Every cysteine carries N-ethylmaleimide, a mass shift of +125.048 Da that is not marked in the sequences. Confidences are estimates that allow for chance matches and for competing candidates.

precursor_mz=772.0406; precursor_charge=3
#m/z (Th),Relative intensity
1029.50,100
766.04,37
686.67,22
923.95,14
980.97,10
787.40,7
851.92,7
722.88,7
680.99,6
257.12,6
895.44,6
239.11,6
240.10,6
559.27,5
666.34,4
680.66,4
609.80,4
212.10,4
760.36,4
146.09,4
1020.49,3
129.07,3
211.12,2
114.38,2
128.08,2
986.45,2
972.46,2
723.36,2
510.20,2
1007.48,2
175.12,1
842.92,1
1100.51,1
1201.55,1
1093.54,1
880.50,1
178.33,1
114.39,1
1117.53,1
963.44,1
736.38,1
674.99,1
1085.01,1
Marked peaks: 175.12 -> y1 +R; 1020.49 -> y9; 1117.53 -> y10 +P; 559.27 -> y10(2+); 609.80 -> y11(2+) +T; 666.34 -> y12(2+) +L; 722.88 -> y13(2+) +L; 787.40 -> y14(2+) +E; 851.92 -> y15(2+) +E; 895.44 -> y16(2+) +S; 923.95 -> y17(2+) +G; 980.97 -> y18(2+) +N; 1029.50 -> y19(2+) +P; 686.67 -> y19(3+); 257.12 -> b2 +QQ; 1100.51 -> y10-17; 1201.55 -> y11-17; 842.92 -> y15-18(2+); 972.46 -> y18-17(2+); 1085.01 -> y20-17(2+); 239.11 -> b2-18; 240.10 -> b2-17; 766.04 -> p-18(3+); 212.10 -> int. PN
Top hit: QQPNGSEELLTPMSETGPSRR, very strong
Elemental formula: C94H156N30O36S
Calculated monoisotopic mass: 2313.1019 Da
Precursor neutral mass: 2313.100 Da
Order not shown by the fragments: M13-R20

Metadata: Species in the dataset: Yarrowia lipolytica and Rhodotorula toruloides. Proteins were cut into peptides with trypsin. Method used for fragmentation: HCD.